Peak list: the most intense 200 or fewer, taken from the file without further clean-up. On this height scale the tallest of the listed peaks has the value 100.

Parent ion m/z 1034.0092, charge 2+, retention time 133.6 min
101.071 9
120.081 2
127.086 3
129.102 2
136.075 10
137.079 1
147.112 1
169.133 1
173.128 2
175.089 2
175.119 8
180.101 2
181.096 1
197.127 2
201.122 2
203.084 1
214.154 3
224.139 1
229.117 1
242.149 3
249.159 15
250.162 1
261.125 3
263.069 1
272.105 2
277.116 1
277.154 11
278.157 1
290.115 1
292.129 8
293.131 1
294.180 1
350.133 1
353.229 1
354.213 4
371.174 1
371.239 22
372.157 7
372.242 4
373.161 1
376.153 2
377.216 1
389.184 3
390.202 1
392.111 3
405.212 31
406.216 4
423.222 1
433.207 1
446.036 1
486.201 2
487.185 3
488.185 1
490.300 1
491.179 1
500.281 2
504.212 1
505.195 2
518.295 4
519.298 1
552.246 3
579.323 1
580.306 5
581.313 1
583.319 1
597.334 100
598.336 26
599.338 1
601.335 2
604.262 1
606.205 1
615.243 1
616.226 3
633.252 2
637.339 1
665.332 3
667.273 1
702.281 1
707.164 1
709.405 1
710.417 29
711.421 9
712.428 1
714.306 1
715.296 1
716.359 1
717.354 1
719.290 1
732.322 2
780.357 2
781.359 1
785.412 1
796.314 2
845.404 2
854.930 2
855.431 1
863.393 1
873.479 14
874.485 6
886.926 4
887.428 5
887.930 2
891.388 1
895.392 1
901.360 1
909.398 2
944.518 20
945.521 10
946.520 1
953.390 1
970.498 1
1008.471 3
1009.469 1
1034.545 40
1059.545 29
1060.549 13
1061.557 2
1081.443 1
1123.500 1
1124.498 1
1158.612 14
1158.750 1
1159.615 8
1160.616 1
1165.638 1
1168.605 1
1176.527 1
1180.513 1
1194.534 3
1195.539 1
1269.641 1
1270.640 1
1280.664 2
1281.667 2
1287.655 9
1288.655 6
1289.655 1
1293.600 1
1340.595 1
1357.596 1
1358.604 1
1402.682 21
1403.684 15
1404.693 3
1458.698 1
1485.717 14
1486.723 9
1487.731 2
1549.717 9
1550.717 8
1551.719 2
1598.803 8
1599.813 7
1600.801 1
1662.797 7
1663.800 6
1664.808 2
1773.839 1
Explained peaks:
| m/z | ion |
|---|---|
| 175.119 | y1 +R |
| 371.239 | y3 +PV |
| 500.281 | y4 +E |
| 597.334 | y5 +P |
| 710.417 | y6 +I |
| 873.479 | y7 +Y |
| 1287.655 | y11 |
| 277.154 | b2 +IY |
| 780.357 | b6 |
| 1194.534 | b10 |
| 1357.596 | b11 +Y |
| 353.229 | y3-H2O |
| 354.213 | y3-NH3 |
| 579.323 | y5-H2O |
| 580.306 | y5-NH3 |
| 1269.641 | y11-H2O |
| 1773.839 | y15-NH3 |
| 886.926 | y15-H2O^2 |
| 716.359 | b6-CH4SO |
| 1176.527 | b10-H2O |
| 1293.600 | b11-CH4SO |
| 1549.717 | b13-H2O |
| 249.159 | a2 |
| 169.133 | internal-PV-CO |
| 197.127 | internal-PV |
| 261.125 | internal-LM[Oxidation] |
| 423.222 | internal-PEPV |
| 504.212 | internal-ELM[Oxidation]N |
| 136.075 | imm(Y) |
| 137.079 | imm(Y) iso1 |
| 250.162 | a2 iso1 |
| 278.157 | b2 iso1 |
| 372.242 | y3 iso1 |
| 581.313 | y5-NH3 iso1 |
| 598.336 | y5 iso1 |
| 599.338 | y5 iso2 |
| 711.421 | y6 iso1 |
| 712.428 | y6 iso2 |
| 781.359 | b6 iso1 |
| 874.485 | y7 iso1 |
| 887.428 | y15-H2O^2 iso1 |
| 887.930 | y15-H2O^2 iso2 |
| 1195.539 | b10 iso1 |
| 1270.640 | y11-H2O iso1 |
| 1288.655 | y11 iso1 |
| 1289.655 | y11 iso2 |
| 1358.604 | b11 iso1 |
| 1550.717 | b13-H2O iso1 |
| 1551.719 | b13-H2O iso2 |
Shortlist:
* IYELM[Oxidation]NAVDEYIPEPVR (0.99)
Mods: oxidation on M5 | Calculated mass: 2066.0030 Da | Mass error: +0.4 ppm | Bonds covered: 8 of 16 | Precursor neutral mass: 2066.004 Da | Residues whose order the peaks leave open: I1-Y2, E3-N6, A7-E10, P15-V16

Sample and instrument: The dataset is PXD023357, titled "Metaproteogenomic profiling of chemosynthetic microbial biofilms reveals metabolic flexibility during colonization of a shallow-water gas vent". Sample conditions: organism: microbial mat metagenome (Epsilon- and Gammaproteobacteria); material: filamentous microbial biofilm; setting: shallow-water marine gas vent, about 3 m depth; extract: total protein, Laemmli buffer and urea, in-gel trypsin digest; method: label-free nanoLC-MS/MS, C18, Q Exactive HF, data-dependent acquisition. Cleaved with trypsin.